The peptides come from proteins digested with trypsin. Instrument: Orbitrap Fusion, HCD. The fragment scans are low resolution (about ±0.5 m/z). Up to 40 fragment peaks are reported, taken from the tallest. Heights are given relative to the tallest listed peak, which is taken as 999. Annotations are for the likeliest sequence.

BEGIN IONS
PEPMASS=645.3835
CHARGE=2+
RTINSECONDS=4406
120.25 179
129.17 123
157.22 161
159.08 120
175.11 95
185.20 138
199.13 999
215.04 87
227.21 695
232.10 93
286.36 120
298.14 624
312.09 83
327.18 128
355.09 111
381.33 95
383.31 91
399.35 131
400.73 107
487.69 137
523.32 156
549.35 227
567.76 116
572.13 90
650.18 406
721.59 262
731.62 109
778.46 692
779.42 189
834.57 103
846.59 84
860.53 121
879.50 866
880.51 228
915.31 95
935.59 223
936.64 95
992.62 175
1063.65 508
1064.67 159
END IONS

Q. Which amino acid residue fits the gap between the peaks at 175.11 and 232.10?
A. The observed gap, 56.99, agrees with the residue mass of glycine (G), 57.02.

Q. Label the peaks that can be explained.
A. y1 +R 175.11 | y2 +G 232.10 | y5 +GFI 549.35 | y8 +GAT 778.46 | y9 +T 879.50 | y10 +L 992.62 | y11 +A 1063.65 | b2 +LI 227.21 | b3 +A 298.14 | y1-18 157.22 | y3-18 327.18 | a2 199.13 | a4 383.31 | imm F 120.25 | y8 isotope 779.42 | y9 isotope 880.51 | y11 isotope 1064.67

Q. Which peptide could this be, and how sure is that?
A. LIALTGATGFIGR, probability 0.99

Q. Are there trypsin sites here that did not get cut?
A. None.

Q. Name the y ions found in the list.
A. y1, y2, y5, y8, y9, y10 and y11.

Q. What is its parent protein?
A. NAD-dependent epimerase/dehydratase family protein (KEC54_11630, A0AAX3WMS8), residues 5 to 17; number of other genes with the same peptide: 2.